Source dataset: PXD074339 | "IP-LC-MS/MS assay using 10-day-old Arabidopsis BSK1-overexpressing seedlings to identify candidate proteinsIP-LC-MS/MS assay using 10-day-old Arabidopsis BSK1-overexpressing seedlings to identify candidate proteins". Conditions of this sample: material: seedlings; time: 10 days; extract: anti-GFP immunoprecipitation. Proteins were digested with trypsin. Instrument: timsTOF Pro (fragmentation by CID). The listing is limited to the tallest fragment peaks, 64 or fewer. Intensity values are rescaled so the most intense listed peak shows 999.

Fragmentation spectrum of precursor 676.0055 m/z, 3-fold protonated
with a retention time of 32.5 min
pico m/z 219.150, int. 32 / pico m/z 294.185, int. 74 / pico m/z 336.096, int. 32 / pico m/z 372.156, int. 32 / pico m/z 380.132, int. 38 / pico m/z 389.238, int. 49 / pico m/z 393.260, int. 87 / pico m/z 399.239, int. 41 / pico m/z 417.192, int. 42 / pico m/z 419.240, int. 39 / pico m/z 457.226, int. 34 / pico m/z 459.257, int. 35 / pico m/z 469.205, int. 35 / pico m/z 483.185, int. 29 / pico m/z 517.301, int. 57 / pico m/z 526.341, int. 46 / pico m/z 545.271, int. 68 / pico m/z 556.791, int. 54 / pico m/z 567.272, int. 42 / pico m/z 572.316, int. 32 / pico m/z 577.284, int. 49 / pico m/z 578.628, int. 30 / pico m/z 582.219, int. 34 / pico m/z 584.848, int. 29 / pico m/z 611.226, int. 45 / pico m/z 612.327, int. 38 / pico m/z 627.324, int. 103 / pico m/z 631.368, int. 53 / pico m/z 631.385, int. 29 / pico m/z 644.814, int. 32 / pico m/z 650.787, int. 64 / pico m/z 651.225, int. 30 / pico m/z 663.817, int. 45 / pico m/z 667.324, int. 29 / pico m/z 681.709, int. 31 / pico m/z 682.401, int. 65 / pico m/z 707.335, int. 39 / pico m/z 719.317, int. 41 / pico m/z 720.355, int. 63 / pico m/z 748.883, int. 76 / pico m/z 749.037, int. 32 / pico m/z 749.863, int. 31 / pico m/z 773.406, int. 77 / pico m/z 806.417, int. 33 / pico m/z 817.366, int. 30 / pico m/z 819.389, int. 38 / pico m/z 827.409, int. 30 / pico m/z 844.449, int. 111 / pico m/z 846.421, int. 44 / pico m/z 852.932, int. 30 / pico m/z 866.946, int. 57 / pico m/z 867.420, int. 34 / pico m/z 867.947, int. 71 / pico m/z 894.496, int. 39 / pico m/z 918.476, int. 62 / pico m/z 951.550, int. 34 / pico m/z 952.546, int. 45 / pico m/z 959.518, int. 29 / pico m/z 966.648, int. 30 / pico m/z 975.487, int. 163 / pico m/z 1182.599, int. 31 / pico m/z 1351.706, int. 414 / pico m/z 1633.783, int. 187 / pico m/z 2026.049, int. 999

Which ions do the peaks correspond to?
294.185: y2
393.260: y3
419.240: y7²⁺
894.496: y8
1182.599: y11
627.324: y12²⁺
707.335: y13²⁺
399.239: b3
773.406: b6
844.449: b7
663.817: b12²⁺
720.355: b13²⁺
1633.783: b15
866.946: b16²⁺
827.409: b7-NH3

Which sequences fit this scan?
RIEITC(+57.02)AAC(+57.02)GGHLGHVFK (99%)